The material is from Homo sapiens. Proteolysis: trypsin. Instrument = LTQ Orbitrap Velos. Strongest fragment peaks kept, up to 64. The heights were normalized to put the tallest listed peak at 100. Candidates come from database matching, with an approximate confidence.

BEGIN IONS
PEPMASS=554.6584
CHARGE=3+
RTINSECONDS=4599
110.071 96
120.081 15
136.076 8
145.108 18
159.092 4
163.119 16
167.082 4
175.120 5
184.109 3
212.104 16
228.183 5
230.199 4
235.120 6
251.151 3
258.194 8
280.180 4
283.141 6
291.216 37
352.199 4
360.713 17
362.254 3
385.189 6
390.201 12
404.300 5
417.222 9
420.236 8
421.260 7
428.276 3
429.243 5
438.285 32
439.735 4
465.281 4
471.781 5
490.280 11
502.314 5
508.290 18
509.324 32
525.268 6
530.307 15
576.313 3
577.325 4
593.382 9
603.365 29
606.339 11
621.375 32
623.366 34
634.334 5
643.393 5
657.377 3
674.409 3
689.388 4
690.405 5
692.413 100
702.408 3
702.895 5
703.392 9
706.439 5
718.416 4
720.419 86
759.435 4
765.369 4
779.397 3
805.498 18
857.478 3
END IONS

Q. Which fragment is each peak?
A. 291.216 (y1 +K[+144.1021]), 438.285 (y2 +F), 509.324 (y3 +A), 623.366 (y4 +N), 720.419 (y5 +P), 360.713 (y5²⁺), 857.478 (y6 +H), 429.243 (y6²⁺), 702.895 (y11²⁺), 258.194 (b1 +[+144.1021]-L), 421.260 (b2 +Y), 508.290 (b3 +S), 621.375 (b4 +L), 692.413 (b5 +A), 805.498 (b6 +L), 471.781 (b7²⁺ +H), 577.325 (b9²⁺ +PN), 606.339 (y4-NH3), 703.392 (y5-NH3), 352.199 (y5-NH3²⁺), 490.280 (b3-H2O), 603.365 (b4-H2O), 230.199 (a1), 593.382 (a4), 184.109 (internal PN-CO), 212.104 (internal PN), 235.120 (internal HP), 251.151 (internal LH), 283.141 (internal PNA), 110.071 (imm H), 120.081 (imm F), 136.076 (imm Y), 145.108 (intact tag)

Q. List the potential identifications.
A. [+144.1021]-LYSLALHPNAFK[+144.1021], confident, 99%

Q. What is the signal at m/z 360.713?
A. m/z 360.713 is assigned as y5²⁺, that is, the last 5 residues (PNAFK), charge 2+.

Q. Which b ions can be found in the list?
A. b1, b2, b3, b4, b5, b6, b7 and b9.

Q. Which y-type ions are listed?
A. y1, y2, y3, y4, y5, y6 and y11.